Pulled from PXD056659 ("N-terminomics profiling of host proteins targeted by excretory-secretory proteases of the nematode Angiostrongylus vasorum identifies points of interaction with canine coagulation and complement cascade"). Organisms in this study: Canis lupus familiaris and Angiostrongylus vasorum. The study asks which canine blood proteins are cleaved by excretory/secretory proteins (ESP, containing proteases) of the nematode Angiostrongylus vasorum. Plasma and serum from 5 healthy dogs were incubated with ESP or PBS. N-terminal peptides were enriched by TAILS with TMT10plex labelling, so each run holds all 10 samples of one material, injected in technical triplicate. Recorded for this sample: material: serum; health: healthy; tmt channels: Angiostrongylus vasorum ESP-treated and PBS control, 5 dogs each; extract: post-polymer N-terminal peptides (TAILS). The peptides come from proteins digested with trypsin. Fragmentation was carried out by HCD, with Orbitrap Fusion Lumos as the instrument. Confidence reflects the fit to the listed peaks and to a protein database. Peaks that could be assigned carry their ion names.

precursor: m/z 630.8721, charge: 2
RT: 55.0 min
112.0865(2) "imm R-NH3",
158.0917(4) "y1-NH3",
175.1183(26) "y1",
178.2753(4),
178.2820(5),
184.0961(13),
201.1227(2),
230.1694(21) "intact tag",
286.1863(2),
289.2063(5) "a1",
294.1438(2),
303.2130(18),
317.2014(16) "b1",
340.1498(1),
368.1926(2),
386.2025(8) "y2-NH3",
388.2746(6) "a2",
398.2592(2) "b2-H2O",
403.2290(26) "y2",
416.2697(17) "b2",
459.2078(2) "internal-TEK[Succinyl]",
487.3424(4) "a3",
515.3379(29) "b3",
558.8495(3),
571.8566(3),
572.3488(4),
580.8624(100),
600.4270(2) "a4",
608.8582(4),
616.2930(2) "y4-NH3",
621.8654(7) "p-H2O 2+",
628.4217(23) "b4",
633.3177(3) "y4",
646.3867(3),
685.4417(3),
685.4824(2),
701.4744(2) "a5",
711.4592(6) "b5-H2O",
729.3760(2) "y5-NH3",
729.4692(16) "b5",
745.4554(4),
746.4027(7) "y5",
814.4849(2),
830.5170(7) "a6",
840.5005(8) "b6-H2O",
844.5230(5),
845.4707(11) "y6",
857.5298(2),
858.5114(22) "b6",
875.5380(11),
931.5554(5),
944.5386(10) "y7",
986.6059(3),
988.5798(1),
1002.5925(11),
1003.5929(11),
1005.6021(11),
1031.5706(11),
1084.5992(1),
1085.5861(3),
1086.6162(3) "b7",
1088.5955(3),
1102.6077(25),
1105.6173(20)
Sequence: [TMT6plex]-SVVLTEK[Succinyl]R [90%]
Formula: C52[13C]4H98N13[15N]O18
Protein match: Complement C3 (C3, A0A8C0NYP3)
Location: 720-727
Precursor neutral mass: 1259.730 Da